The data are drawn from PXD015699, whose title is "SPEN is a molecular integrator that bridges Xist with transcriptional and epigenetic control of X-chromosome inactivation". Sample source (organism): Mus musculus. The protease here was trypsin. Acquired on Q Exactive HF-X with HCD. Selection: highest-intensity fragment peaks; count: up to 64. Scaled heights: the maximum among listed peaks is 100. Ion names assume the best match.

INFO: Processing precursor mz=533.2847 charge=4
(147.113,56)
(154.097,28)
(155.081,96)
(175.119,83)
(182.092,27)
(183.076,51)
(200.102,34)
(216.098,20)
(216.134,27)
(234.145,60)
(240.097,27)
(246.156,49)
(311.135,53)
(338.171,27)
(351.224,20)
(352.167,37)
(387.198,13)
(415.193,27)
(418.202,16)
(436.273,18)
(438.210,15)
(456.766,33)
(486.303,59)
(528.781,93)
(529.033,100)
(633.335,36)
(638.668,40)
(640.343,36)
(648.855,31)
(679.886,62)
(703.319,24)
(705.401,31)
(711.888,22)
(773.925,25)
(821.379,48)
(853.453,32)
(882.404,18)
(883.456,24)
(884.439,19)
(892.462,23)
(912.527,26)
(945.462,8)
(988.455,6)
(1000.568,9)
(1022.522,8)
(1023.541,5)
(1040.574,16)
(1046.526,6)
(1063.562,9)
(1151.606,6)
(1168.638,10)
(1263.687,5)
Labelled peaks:
529.033 → precursor-NH3++++
155.081 → int(PG)
528.781 → precursor-H2O++++
234.145 → y2+
147.113 → y1+
311.135 → b3-NH3+
183.076 → b2-NH3+
352.167 → b6-H2O++
640.343 → y12-NH3++
200.102 → b2+
456.766 → y9++
648.855 → y12++
705.401 → y13++
415.193 → int(QQGT)
182.092 → b2-H2O+
216.134 → y2-H2O+
912.527 → y9+
773.925 → y14++
883.456 → b16-H2O++
703.319 → b6-H2O+
892.462 → b16++
1040.574 → y10+
438.210 → b4-H2O+
1168.638 → y11+
945.462 → b8-NH3+
1151.606 → y11-NH3+
Peptide: QAQQQHLQQQGTRPPGLSK [confident]
Modifications: none
Chemical formula: C89H148N32O29
Theoretical neutral mass: 2129.1090 Da
Mass error: +0.3 ppm
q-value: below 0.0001
Protein match: MAX gene-associated protein (Mga, A2AWL7)
Position in protein: 969-987
Species: Mus musculus
Order not fixed by the main ion series: Q1-A2, G11-G16